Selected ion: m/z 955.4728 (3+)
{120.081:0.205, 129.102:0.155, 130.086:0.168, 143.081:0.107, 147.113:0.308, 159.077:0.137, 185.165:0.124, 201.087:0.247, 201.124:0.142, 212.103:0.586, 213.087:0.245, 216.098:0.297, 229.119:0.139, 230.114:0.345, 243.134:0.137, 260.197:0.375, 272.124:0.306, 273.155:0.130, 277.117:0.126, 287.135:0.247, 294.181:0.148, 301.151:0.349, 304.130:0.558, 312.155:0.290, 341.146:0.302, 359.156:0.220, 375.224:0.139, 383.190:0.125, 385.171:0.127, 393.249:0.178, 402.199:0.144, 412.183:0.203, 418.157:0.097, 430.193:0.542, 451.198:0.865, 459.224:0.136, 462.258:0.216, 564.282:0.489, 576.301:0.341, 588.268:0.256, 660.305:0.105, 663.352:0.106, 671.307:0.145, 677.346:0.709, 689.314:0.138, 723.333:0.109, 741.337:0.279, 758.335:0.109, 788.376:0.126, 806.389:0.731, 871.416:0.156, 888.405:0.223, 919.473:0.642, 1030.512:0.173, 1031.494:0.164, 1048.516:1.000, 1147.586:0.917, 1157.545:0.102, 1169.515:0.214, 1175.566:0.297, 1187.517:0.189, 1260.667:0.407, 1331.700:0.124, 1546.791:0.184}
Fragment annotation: y1 = 147.113, y2 = 260.197, y3 = 375.224, y4 = 462.258, y5 = 576.301, y6 = 677.346, y7 = 806.389, y8 = 919.473, y9 = 1048.516, y10 = 1147.586, y11 = 1260.667, y12 = 1331.700, y14 = 1546.791, b2 = 159.077, b3 = 230.114, b4 = 301.151, b5 = 430.193, b8 = 741.337, b9 = 888.405, y1-H2O = 129.102, y1-NH3 = 130.086, y7-H2O = 788.376, y9-H2O = 1030.512, y9-NH3 = 1031.494, b3-H2O = 212.103, b5-H2O = 412.183, b8-H2O = 723.333, b12-H2O = 1187.517, a4 = 273.155, a5 = 402.199, int(AA) = 143.081, int(AE) = 201.087, int(SI) = 201.124, int(PD) = 213.087, int(SQ) = 216.098, int(VE) = 229.119, int(EL) = 243.134, int(AAE) = 272.124, int(FE) = 277.117, int(SQA) = 287.135, int(PDV) = 312.155, int(SAAE) = 359.156, int(TNSD) = 418.157, int(PDVF) = 459.224, int(PDVFE) = 588.268, int(PDVFET) = 689.314, F immonium = 120.081
Best match: ASAAEPDVFETSISQALVELETNSDLK
Reliability: high, 99%
Chemical formula: C123H198N30O48; Precursor mass error: -0.3 ppm; Backbone bonds with an ion: 19 of 26; From protein: Small ribosomal subunit protein eS7 (RpS7, Q962S0); Position in protein: 8-34; Taxon: Spodoptera frugiperda; Stretches of unproven order: A1-S2, P6-V8, E10-I13, S14-Q15

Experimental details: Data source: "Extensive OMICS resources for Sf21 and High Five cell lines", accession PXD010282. Species listed for the study: Spodoptera frugiperda and Trichoplusia ni. Sample details: strain: Sf21; material: cells; extract: tryptic peptides, high pH reversed-phase prefractionated; method: MaxQuant Andromeda peak list, HCD FTMS. Enzyme: trypsin. Where isotope peaks gave a fragment's charge, it was converted to its singly charged m/z.